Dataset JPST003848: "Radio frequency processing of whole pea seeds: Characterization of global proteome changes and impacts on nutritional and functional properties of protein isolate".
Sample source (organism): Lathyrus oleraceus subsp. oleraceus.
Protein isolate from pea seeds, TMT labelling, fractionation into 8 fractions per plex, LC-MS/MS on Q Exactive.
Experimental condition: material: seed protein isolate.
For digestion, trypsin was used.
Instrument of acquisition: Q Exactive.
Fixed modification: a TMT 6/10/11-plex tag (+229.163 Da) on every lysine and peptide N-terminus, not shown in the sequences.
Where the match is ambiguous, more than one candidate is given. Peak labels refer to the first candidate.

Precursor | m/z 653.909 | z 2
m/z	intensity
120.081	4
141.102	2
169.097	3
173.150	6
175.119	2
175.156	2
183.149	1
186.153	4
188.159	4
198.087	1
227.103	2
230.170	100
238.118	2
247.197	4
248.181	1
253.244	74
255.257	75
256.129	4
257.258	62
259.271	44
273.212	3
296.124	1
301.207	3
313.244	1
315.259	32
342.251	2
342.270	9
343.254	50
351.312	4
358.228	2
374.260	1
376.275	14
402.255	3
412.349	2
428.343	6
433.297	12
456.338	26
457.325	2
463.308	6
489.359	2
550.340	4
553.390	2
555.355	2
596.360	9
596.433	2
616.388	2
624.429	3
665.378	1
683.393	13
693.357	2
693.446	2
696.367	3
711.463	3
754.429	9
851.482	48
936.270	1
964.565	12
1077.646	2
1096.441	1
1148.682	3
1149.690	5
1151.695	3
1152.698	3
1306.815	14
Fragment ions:
376.275: y1
433.297: y2
596.360: y3
683.393: y4
754.429: y5
851.482: y6
964.565: y7
343.254: b1
456.338: b2
553.390: b3
624.429: b4
711.463: b5
665.378: y4-H2O
693.446: b5-H2O
315.259: a1
428.343: a2
596.433: a4
1306.815: precursor
238.118: int PAS-H2O
256.129: int PAS
230.170: whole tag
Match: ILPASYGK
Reliability: 99%
Other possibilities: -
Modifications: only the fixed ones
Calculated mass: 1305.8062 Da
Precursor neutral mass: 1305.803 Da
Cleavage: one end was not made by the enzyme